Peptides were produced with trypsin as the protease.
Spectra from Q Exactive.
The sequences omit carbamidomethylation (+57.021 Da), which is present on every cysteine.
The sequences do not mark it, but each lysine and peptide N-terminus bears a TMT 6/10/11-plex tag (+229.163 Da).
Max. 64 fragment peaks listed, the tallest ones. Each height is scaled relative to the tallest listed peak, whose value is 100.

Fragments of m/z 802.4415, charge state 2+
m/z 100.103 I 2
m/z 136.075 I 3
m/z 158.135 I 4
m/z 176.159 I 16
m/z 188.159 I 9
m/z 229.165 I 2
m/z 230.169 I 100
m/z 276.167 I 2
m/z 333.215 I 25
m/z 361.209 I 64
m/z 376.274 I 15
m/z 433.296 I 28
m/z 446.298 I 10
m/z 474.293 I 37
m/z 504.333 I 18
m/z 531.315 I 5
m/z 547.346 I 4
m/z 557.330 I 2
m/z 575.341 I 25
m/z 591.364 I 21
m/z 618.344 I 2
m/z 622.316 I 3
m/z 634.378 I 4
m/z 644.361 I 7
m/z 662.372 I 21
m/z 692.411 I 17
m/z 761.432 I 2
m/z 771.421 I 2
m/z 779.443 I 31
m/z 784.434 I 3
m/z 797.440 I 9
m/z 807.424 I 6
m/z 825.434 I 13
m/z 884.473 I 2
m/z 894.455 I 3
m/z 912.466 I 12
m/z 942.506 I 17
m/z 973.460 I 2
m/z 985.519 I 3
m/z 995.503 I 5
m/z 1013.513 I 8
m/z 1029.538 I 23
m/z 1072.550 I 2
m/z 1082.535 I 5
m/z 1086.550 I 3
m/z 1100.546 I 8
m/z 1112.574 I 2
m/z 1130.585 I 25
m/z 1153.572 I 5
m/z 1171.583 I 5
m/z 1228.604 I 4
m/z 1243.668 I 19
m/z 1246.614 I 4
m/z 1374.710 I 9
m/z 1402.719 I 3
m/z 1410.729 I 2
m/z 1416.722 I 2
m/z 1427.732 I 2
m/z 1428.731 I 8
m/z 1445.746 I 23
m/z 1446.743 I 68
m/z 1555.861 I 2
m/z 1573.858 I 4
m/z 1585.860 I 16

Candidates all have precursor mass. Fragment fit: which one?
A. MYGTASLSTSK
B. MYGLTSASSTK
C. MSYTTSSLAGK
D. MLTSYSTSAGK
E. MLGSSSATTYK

The answer is D.

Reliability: 99%
Explained peaks: 136.08: Imm-Y; 230.17: tag ion; 333.22: a1; 361.21: b1; 376.27: y1; 433.30: y2; 446.30: a2; 474.29: b2; 504.33: y3; 547.35: a3; 557.33: b3-H2O; 575.34: b3; 591.36: y4; 634.38: a4; 644.36: b4-H2O; 662.37: b4; 692.41: y5; 761.43: y6-H2O; 779.44: y6; 797.44: a5; 807.42: b5-H2O; 825.43: b5; 884.47: a6; 894.46: b6-H2O; 912.47: b6; 942.51: y7; 985.52: a7; 995.50: b7-H2O; 1013.51: b7; 1029.54: y8; 1072.55: a8; 1082.54: b8-H2O; 1100.55: b8; 1112.57: y9-H2O; 1130.59: y9; 1153.57: b9-H2O; 1171.58: b9; 1228.60: b10; 1243.67: y10